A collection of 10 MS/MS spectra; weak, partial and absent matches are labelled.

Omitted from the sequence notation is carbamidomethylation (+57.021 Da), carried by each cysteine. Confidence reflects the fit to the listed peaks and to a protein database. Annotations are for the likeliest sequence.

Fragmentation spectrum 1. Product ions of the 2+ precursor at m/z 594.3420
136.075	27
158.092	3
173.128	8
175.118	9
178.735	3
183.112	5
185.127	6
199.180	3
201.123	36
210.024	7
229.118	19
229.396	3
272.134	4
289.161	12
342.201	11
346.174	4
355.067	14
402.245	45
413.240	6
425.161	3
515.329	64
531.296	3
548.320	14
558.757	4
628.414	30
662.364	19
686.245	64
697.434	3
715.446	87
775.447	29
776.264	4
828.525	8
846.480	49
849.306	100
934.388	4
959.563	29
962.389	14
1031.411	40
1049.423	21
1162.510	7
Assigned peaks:
ion	m/z
y7	846.480
a2	201.123
y8	959.563
y6	775.447
imm(Y)	136.075
b2	229.118
y5	662.364
y4	548.320
b3	342.201
y1	175.118
b4	413.240
y4-NH3	531.296
y1-NH3	158.092
Sequences that fit:
- DIIALNPLYR: 0.99

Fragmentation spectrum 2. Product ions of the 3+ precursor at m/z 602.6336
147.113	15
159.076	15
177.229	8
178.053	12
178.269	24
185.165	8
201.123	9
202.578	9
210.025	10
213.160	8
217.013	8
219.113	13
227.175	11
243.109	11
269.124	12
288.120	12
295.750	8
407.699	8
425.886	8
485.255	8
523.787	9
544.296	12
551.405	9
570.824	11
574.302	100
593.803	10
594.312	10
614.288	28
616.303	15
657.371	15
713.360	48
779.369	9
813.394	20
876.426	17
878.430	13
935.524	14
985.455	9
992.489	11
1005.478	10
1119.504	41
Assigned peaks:
ion	m/z
y5	574.302
b6	713.360
b9	1119.504
b5	614.288
b7	876.426
y1	147.113
b8	1005.478
b4	485.255
Sequences that fit:
- RQAEEVYENIPGLCK: 0.99

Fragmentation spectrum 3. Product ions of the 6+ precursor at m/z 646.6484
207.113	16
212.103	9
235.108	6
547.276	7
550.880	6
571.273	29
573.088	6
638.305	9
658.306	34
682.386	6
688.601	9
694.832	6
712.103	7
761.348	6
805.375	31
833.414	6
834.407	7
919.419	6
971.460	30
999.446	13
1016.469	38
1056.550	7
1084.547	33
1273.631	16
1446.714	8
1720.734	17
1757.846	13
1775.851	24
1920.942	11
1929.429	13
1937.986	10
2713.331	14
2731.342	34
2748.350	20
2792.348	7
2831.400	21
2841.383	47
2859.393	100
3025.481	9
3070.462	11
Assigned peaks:
ion	m/z
b27	2859.393
b27-H2O	2841.383
y9	1016.469
y6	658.306
b26	2731.342
b10	1084.547
y7	805.375
b9	971.460
y5	571.273
a27	2831.400
a2	207.113
b26-H2O	2713.331
y9-NH3	999.446
PN internal	212.103
b14	1446.714
a10	1056.550
b8	834.407
y8	919.419
b2	235.108
Sequences that fit:
- SFESKPSAHLPAGHHSEPAKPVHSQSQPNFSSYSSK: 0.90

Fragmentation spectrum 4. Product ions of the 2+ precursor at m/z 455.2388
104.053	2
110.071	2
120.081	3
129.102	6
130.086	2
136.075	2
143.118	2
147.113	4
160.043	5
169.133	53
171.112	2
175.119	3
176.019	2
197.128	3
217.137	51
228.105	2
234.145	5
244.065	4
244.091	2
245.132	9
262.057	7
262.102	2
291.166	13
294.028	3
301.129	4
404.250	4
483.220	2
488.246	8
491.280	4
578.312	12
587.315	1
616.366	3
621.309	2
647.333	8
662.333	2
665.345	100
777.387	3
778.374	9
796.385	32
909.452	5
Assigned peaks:
ion	m/z
y7	665.345
a2	217.137
y8	796.385
y3	291.166
y6	578.312
b2	245.132
y8-H2O	778.374
y7-H2O	647.333
y1-H2O	129.102
y2	234.145
y1	147.113
y4	404.250
y5	491.280
imm(M)	104.053
SSS-H2O internal	244.091
LG-CO internal	143.118
y1-NH3	130.086
LG internal	171.112
SSS internal	262.102
Sequences that fit:
- LMSSSLGSK: 0.99

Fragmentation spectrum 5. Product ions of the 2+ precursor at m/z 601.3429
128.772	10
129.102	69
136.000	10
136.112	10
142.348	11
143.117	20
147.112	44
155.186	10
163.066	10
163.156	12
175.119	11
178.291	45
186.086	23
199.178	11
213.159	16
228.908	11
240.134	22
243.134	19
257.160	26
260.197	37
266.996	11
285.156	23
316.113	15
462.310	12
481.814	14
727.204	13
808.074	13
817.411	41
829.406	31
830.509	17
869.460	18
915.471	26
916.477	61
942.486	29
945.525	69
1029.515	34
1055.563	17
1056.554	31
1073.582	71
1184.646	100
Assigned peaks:
ion	m/z
y9	1073.582
y8	945.525
y1-H2O	129.102
y1	147.112
y2	260.197
y9-NH3	1056.554
b7	829.406
b8	942.486
b2	257.160
b2-NH3	240.134
b9	1055.563
y7	830.509
Sequences that fit:
- KQDSEIQILK: 0.99

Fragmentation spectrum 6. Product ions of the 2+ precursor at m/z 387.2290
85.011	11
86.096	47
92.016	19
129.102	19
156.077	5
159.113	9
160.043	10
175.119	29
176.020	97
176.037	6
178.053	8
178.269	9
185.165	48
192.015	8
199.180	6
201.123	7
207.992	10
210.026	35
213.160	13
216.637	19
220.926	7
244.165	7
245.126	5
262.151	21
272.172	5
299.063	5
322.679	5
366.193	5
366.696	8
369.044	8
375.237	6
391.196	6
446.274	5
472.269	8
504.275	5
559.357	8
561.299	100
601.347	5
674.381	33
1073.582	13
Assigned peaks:
ion	m/z
y5	561.299
a2	185.165
imm(L/I)	86.096
y6	674.381
y1	175.119
y2	262.151
b2	213.160
y3	391.196
y2-NH3	245.126
y4	504.275
Sequences that fit:
- VLGIESR: 0.99

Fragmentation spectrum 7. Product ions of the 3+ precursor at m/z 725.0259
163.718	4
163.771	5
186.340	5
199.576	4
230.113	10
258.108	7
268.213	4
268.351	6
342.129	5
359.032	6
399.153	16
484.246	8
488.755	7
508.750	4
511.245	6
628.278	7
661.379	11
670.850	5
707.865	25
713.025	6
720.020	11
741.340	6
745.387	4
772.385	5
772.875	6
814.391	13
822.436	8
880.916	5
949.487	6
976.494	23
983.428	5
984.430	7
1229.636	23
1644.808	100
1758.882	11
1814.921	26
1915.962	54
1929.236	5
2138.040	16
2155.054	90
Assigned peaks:
ion	m/z
y15	1644.808
y18	1915.962
y17	1814.921
y13^2	707.865
y11	1229.636
y8	976.494
b4-NH3	399.153
y15-NH3^2	814.391
a2	230.113
y8^2	488.755
b10-NH3	984.430
b2	258.108
y18-H2O^2	949.487
b7-H2O	741.340
b5-H2O	511.245
b3-NH3	342.129
y14^2	772.385
Sequences that fit:
- QETGITEGQGPVGEEEEKKK: 0.90

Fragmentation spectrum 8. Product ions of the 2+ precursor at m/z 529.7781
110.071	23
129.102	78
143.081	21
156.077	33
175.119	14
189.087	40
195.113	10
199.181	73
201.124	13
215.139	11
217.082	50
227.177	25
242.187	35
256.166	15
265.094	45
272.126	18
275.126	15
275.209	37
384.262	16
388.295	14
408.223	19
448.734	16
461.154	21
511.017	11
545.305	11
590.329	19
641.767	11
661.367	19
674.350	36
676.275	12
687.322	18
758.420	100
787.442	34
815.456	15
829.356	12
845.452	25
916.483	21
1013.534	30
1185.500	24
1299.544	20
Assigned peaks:
ion	m/z
y5	674.350
y6	787.442
y7	916.483
b2	143.081
b3	272.126
y1	175.119
y4	545.305
Sequences that fit:
- AAEIEELQR: 0.90

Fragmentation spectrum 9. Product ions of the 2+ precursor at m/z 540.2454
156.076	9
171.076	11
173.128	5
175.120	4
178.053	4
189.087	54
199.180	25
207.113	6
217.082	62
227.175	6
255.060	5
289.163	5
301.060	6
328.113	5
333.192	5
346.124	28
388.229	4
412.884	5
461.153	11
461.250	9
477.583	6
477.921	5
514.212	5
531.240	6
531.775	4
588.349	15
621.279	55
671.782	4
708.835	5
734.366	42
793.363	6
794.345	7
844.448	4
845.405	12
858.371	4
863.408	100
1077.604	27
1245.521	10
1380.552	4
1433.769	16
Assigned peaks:
ion	m/z
y6	863.408
b2	217.082
y4	621.279
a2	189.087
y5	734.366
b3	346.124
y3	461.250
prec-H2O^2	531.240
y2	333.192
b3-H2O	328.113
Sequences that fit:
- SEEICQWK: 0.98

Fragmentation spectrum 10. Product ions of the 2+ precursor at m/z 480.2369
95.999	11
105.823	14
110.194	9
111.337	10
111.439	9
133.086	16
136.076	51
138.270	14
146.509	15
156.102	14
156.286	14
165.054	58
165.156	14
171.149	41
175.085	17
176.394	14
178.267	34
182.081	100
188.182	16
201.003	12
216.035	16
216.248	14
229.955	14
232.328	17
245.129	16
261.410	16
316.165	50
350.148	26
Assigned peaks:
ion	m/z
y1	182.081
imm(Y)	136.076
PFA internal	316.165
b2	350.148
Sequences that fit:
- YWPFALY: 0.75

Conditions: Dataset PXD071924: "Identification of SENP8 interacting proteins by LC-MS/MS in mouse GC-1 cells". Taxonomy: Mus musculus. Digestion was done with trypsin. Acquired on Orbitrap Fusion Lumos. Where isotope peaks gave a fragment's charge, it was converted to its singly charged m/z.